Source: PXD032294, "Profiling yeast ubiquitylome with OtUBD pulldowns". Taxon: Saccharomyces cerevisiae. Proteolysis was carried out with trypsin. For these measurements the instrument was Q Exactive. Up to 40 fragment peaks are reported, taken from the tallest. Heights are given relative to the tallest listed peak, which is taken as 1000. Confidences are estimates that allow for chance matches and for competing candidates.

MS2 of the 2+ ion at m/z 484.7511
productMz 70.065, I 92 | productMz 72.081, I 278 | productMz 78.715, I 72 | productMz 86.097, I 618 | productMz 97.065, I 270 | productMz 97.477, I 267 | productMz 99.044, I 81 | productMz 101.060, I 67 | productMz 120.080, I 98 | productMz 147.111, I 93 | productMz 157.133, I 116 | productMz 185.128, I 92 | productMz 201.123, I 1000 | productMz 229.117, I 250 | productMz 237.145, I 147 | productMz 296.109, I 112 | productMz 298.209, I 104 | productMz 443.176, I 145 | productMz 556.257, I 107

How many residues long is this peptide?
Number of residues: 8.

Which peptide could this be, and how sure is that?
DLALLFC(mmts)K
Confidence: 0.99

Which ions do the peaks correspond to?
[(147.111, "y(1) +K"), (296.109, "y(2) +C(mmts)"), (443.176, "y(3) +F"), (556.257, "y(4) +L"), (229.117, "b(2) +DL"), (201.123, "a(2)"), (157.133, "internal LA-CO"), (185.128, "internal LA"), (298.209, "internal LAL"), (86.097, "immonium L/I"), (120.080, "immonium F")]

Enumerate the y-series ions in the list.
y1, y2, y3 and y4.

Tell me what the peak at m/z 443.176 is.
The signal at m/z 443.176 corresponds to y(3), namely the last 3 residues (FCK), charge 1+.